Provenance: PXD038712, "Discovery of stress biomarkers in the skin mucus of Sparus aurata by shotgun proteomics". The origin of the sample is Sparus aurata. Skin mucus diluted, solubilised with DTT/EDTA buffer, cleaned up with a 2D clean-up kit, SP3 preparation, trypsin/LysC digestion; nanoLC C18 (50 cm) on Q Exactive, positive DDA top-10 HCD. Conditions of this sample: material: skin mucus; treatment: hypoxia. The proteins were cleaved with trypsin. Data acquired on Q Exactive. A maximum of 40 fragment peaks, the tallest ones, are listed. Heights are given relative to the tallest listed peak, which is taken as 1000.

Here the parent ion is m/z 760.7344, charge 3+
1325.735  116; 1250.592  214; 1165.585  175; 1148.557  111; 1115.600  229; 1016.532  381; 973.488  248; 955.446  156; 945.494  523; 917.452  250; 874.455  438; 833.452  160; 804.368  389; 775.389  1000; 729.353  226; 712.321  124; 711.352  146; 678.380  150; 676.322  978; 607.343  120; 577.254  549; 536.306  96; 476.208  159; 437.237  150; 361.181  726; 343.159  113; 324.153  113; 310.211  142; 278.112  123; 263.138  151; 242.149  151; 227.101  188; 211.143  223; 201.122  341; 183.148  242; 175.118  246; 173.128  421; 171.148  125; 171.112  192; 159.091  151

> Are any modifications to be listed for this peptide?
No, there is none to report.

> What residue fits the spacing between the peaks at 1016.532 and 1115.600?
The separation is 99.068, consistent with valine (V) at residue mass 99.068.

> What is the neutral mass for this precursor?
From (m/z − 1.00728) × 3 we get 2279.181 Da.

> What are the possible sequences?
1. SILDNWPEPIVAAVVVTDGER, probability 0.99

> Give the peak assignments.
[(175.118, "y1 +R"), (361.181, "y3 +GE"), (476.208, "y4 +D"), (577.254, "y5 +T"), (676.322, "y6 +V"), (775.389, "y7 +V"), (874.455, "y8 +V"), (945.494, "y9 +A"), (1016.532, "y10 +A"), (1115.600, "y11 +V"), (1325.735, "y13 +PI"), (201.122, "b2 +SI"), (729.353, "b6"), (955.446, "b8 +PE"), (1165.585, "b10 +PI"), (712.321, "b6-NH3"), (1148.557, "b10-NH3"), (173.128, "a2"), (171.112, "VA internal"), (183.148, "PI-CO internal"), (211.143, "PI internal"), (227.101, "PE internal"), (242.149, "VAA internal"), (310.211, "PIV internal"), (324.153, "PEP internal"), (343.159, "LDN internal"), (437.237, "PEPI internal"), (536.306, "PEPIV internal"), (607.343, "PEPIVA internal"), (159.091, "imm. W")]
Likely interfering peptide: RFFPYYVYNIIGGLDEEGK (3+, m/z 760.72): b5 711.352, y8 804.368, y9 917.452, b7 973.488, b9 1250.592